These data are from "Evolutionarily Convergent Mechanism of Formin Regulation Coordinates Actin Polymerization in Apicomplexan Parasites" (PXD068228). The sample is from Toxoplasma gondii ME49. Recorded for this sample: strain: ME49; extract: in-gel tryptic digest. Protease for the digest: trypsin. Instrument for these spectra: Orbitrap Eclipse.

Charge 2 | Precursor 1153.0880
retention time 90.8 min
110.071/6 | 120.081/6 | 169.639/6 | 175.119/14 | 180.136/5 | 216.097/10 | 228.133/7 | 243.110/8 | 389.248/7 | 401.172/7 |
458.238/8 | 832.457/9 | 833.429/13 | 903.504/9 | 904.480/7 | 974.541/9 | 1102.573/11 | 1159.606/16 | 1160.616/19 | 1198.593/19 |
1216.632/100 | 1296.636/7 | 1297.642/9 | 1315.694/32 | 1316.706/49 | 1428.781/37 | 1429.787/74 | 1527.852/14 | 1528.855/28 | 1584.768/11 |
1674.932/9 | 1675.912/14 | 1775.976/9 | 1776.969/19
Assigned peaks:
175.119 y1+ +R
389.248 y3+ +TL
832.457 y8+
903.504 y9+ +A
974.541 y10+ +A
1102.573 y12+ +GA
1159.606 y13+ +G
1216.632 y14+ +G
1315.694 y15+ +V
1428.781 y16+ +L
1527.852 y17+ +V
1674.932 y18+ +F
1775.976 y19+ +T
401.172 b4+
216.097 internal NT
243.110 internal QN
120.081 imm F
1160.616 y13+ iso1
1316.706 y15+ iso1
Peptide: GQNTETFVLVGGGAAAATAAETLR, probable
PTMs: none
Mass error: -4.1 ppm
Share of listed intensity explained: 62%
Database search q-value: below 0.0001
Protein's organism: Toxoplasma gondii
Neutral mass: 2304.161 Da